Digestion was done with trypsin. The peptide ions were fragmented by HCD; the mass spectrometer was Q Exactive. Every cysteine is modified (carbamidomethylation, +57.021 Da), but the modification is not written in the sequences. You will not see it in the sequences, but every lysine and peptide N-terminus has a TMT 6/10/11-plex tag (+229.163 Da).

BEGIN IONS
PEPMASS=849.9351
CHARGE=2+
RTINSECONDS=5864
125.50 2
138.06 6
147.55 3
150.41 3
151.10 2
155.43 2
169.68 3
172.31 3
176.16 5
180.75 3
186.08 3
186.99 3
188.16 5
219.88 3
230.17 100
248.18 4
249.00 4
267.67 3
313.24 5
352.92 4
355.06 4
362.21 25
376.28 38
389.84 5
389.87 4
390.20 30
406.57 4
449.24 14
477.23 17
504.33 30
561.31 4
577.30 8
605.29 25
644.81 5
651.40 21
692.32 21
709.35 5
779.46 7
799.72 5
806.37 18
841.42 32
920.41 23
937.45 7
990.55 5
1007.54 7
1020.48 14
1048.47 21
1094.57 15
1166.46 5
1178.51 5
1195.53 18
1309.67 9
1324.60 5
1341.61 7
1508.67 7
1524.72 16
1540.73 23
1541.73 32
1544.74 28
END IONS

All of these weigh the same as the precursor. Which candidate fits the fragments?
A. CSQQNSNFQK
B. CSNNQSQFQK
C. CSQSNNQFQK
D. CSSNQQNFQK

Pick C, CSQSNNQFQK. Counting the matched b and y ions gives 10 for A, 10 for B, 15 for C and 9 for D.

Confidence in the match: 99%
Marked peaks: y1 376.28 | y2 504.33 | y3 651.40 | y4 779.46 | y6 1007.54 | y7 1094.57 | y9 1309.67 | b1 390.20 | b2 477.23 | b3 605.29 | b4 692.32 | b5 806.37 | b6 920.41 | b7 1048.47 | b8 1195.53 | b8-NH3 1178.51 | a1 362.21 | a2 449.24 | a3 577.30 | prec-NH3++ 841.42 | cleaved tag 230.17